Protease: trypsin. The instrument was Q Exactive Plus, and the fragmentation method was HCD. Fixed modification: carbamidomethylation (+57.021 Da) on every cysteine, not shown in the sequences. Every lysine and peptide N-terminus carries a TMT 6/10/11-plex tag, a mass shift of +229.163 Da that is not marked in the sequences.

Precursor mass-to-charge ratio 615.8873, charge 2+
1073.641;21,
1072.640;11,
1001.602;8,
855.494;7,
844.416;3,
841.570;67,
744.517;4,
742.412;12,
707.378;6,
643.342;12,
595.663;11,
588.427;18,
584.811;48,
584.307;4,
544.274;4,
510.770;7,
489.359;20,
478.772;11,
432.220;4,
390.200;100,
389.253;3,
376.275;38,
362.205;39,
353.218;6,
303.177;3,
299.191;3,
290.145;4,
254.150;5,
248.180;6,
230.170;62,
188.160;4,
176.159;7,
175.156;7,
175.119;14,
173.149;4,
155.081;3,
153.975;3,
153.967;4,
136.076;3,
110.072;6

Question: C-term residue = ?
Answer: Lysine (K).

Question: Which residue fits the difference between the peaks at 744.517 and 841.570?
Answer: For a gap of 97.053, the match is proline (P), with residue mass 97.053.

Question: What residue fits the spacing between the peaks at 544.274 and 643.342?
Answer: Delta = 99.068; match: valine (V) (residue mass 99.068).

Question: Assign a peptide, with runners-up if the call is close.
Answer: CPGVVIK
Conf.: 0.99

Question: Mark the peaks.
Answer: 390.200: b1 | 841.570: y6 | 230.170: intact tag | 362.205: a1 | 376.275: y1 | 489.359: y2 | 588.427: y3 | 643.342: b4 | 742.412: b5 | 855.494: b6 | 353.218: int PGVV | 254.150: int PGV | 544.274: b3 | 744.517: y5 | 155.081: int PG

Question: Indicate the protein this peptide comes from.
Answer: DUF3124 domain-containing protein (E8L03_05110, A0ABX6NDC5), residues 157 to 163 (not unique: other genes encoding it, 1).

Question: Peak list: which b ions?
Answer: b1, b3, b4, b5 and b6.

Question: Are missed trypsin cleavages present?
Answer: Missed cleavages: none.